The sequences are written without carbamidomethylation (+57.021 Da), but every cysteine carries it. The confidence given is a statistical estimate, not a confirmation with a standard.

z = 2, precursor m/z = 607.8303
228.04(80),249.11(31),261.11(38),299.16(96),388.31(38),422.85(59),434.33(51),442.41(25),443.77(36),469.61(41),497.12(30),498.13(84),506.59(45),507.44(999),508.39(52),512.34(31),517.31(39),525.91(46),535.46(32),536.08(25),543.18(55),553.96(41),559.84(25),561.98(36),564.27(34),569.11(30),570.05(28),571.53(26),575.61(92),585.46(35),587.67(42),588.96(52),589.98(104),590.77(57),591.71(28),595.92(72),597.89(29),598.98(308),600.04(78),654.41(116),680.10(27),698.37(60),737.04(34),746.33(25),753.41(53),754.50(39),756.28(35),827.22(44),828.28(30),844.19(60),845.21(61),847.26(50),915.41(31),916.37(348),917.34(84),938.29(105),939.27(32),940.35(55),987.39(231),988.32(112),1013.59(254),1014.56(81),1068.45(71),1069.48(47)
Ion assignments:
* 299.16 = b3
* 388.31 = y3
* 507.44 = y8²⁺
* 517.31 = y4
* 543.18 = b5-H2O
* 598.98 = precursor-H2O²⁺
* 654.41 = y5
* 698.37 = b6
* 753.41 = y6
* 916.37 = y7
* 917.34 = y7 isotope
* 1013.59 = y8
* 1014.56 = y8 isotope
Assignment: SNPYVHELKK
Probability: 0.99
Could also be: none found
Formula: C55H87N15O16 | Matched intensity: 49% | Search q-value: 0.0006 | Taxon: Ceratopteris richardii | Observed mass: 1213.646 Da | Order not shown by the fragments: S1-N2, L8-K10

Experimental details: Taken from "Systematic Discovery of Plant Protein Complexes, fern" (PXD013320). The biological source of the sample is Ceratopteris richardii. The sample: run type: fraction series; material: frond extract; extract: native extract, size exclusion chromatography. Cleavage enzyme: trypsin. Measured on Orbitrap Fusion. The fragment scans are low resolution (about ±0.5 m/z).